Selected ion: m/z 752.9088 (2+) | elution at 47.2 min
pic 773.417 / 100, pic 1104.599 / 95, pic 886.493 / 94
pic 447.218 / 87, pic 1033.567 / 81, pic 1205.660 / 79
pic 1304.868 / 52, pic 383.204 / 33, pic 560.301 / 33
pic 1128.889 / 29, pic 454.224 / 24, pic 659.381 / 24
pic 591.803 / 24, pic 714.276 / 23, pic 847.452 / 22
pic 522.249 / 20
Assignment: DLATAFLNVLGNEK [secure, 99%]
Theoretical neutral mass: 1503.7933 Da; Cleavages seen: 8 of 13
Fragment assignments:
pic 773.417 / 100 <y_7>, pic 1104.599 / 95 <y_10>, pic 886.493 / 94 <y_8>
pic 447.218 / 87 <y_4>, pic 1033.567 / 81 <y_9>, pic 1205.660 / 79 <y_11>
pic 1304.868 / 52 <?>, pic 383.204 / 33 <?>, pic 560.301 / 33 <y_5>
pic 1128.889 / 29 <?>, pic 454.224 / 24 <b_5-H2O>, pic 659.381 / 24 <y_6>
pic 591.803 / 24 <?>, pic 714.276 / 23 <?>, pic 847.452 / 22 <?>
pic 522.249 / 20 <?>

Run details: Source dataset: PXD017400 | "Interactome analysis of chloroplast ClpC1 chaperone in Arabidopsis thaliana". The sample was obtained from Arabidopsis thaliana. Sample details: material: rosette leaf, StrepTactin affinity eluate. Proteins were digested with trypsin. Acquisition was done on Q Exactive.